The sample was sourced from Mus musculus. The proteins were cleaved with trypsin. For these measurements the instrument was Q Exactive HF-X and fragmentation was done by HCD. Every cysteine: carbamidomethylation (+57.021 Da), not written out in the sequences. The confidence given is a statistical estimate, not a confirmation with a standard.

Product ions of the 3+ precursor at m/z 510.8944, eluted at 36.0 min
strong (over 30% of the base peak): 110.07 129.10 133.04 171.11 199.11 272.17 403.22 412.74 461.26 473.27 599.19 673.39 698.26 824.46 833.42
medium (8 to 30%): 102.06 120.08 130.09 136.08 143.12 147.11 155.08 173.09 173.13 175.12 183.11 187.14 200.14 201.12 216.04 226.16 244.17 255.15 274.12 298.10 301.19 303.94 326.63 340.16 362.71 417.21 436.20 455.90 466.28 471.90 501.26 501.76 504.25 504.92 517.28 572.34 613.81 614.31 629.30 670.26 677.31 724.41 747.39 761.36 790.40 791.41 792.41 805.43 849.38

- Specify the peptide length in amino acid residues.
  Number of residues: 14.

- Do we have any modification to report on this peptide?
  The answer is no.

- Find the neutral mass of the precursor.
  1529.661 Da, i.e. (m/z − 1.00728) × 3.

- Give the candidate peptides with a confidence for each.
  - HCEDGVCTVTAGPK: 0.99

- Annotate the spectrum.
  imm E 102.06; imm H 110.07; y1-H2O 129.10; y1-NH3 130.09; imm C(cam) 133.04; y1 147.11; y2-H2O 226.16; y2 244.17; b2 298.10; y3 301.19; y8++ 417.21; y5 473.27; y6 572.34; b5 599.19; a6 670.26; y7 673.39; b6 698.26; y8 833.42

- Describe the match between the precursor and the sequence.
  Calculated m/z: 510.8940; error: +0.7 ppm.

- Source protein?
  Nuclear factor NF-kappa-B p105 subunit (Nfkb1, P25799), residues 115 to 128.